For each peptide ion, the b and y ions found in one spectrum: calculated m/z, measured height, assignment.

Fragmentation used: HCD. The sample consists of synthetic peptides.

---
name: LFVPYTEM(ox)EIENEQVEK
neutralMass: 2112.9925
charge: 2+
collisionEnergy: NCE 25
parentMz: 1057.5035
data:
- [877.893, 999, "y14^2"]
- [927.427, 150, "y15^2"]
- [261.160, 140, "b2"]
- [360.228, 50, "b3"]
- [875.411, 40, "y7"]
- [1754.779, 30, "y14"]
- [276.155, 20, "y2"]
- [746.368, 20, "y6"]
- [988.495, 20, "y8"]
- [1264.573, 20, "y10"]
- [1393.615, 20, "y11"]
- [1494.663, 20, "y12"]
- [375.224, 10, "y3"]
- [503.282, 10, "y4"]
- [1117.537, 10, "y9"]

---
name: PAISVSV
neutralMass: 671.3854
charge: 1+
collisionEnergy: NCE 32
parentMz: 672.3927
data:
- [169.097, 999, "b2"]
- [282.181, 659, "b3"]
- [369.213, 599, "b4"]
- [205.118, 160, "y2"]
- [468.282, 120, "b5"]
- [555.314, 70, "b6"]
- [304.187, 40, "y3"]
- [391.219, 30, "y4"]
- [504.303, 30, "y5"]

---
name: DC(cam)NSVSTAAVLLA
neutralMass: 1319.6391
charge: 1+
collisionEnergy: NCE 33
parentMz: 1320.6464
data:
- [477.140, 999, "b4"]
- [906.362, 912, "b9"]
- [276.065, 709, "b2"]
- [576.208, 594, "b5"]
- [390.108, 449, "b3"]
- [835.325, 420, "b8"]
- [1005.431, 376, "b10"]
- [663.240, 232, "b6"]
- [764.288, 159, "b7"]
- [1118.515, 87, "b11"]
- [316.223, 29, "y3"]

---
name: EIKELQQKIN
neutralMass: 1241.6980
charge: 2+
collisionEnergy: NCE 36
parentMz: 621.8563
data:
- [133.061, 999, "y1"]
- [613.356, 641, "b5"]
- [374.240, 552, "y3"]
- [246.145, 492, "y2"]
- [500.271, 418, "b4"]
- [502.298, 418, "y4"]
- [500.793, 343, "y8^2"]
- [1000.579, 343, "y8"]
- [743.441, 298, "y6"]
- [997.568, 298, "b8"]
- [872.484, 283, "y7"]
- [869.473, 239, "b7"]
- [243.134, 224, "b2"]
- [371.229, 209, "b3"]
- [557.335, 164, "y9^2"]